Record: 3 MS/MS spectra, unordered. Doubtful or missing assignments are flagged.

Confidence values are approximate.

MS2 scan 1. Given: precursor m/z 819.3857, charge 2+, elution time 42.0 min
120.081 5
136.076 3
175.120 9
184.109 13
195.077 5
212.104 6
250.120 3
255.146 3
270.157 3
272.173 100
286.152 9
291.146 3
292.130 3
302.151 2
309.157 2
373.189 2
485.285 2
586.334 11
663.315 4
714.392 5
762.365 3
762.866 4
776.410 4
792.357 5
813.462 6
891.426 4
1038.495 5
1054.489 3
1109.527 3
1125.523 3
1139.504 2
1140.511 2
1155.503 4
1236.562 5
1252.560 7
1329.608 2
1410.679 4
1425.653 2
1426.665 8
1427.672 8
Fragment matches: no ion series assigned
ID: unassigned

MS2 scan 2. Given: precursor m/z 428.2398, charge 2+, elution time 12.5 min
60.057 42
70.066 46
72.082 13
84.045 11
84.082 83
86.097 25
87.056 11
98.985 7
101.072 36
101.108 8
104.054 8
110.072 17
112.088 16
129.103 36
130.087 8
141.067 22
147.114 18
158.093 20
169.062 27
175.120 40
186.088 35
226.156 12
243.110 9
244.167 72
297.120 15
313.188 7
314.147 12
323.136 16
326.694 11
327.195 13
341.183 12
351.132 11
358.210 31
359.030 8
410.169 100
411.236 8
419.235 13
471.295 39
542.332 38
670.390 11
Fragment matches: 147.114 -> y1+ +K; 244.167 -> y2+ +P; 358.210 -> y3+ +N; 471.295 -> y4+ +I; 542.332 -> y5+ +A; 670.390 -> y6+ +Q; 186.088 -> b2+ +AN; 314.147 -> b3+ +Q; 129.103 -> y1-H2O+; 130.087 -> y1-NH3+; 226.156 -> y2-H2O+; 341.183 -> y3-NH3+; 169.062 -> b2-NH3+; 297.120 -> b3-NH3+; 158.093 -> a2+; 419.235 -> precursor-H2O++; 243.110 -> int(NQ); 313.188 -> int(QAI); 70.066 -> imm P; 84.045 -> imm Q-NH3; 84.082 -> imm K-NH3; 86.097 -> imm L/I; 87.056 -> imm N; 101.072 -> imm Q; 101.108 -> imm K
ID: ANQAINPK, almost certain

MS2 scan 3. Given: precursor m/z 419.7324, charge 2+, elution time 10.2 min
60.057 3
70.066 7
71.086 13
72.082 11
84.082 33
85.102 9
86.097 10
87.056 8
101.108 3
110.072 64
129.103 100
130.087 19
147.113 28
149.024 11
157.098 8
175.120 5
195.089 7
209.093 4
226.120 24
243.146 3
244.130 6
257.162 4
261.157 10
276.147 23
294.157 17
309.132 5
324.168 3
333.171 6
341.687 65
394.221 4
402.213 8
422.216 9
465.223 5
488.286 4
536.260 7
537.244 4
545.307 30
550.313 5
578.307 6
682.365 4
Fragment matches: 147.113 -> y1+ +K; 261.157 -> y2+ +N; 488.286 -> y5+ +GGL; 545.307 -> y6+ +G; 682.365 -> y7+ +H; 341.687 -> y7++; 157.098 -> b2+ +GV; 294.157 -> b3+ +H; 465.223 -> b6+ +GGG; 578.307 -> b7+ +L; 130.087 -> y1-NH3+; 243.146 -> y2-H2O+; 244.130 -> y2-NH3+; 276.147 -> b3-H2O+; 333.171 -> b4-H2O+; 129.103 -> a2+; 550.313 -> a7+; 195.089 -> int(HG); 309.132 -> int(HGGG); 72.082 -> imm V; 84.082 -> imm K-NH3; 86.097 -> imm L/I; 87.056 -> imm N; 101.108 -> imm K; 110.072 -> imm H
ID: GVHGGGLNK, almost certain

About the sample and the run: In terms of species, the sample is from Homo sapiens. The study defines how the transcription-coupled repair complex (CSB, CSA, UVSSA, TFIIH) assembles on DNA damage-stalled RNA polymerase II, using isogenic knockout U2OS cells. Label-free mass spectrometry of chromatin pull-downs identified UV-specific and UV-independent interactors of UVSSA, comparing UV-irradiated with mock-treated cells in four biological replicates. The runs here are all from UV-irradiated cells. The proteins were cleaved with trypsin. These are HCD spectra acquired on Q Exactive.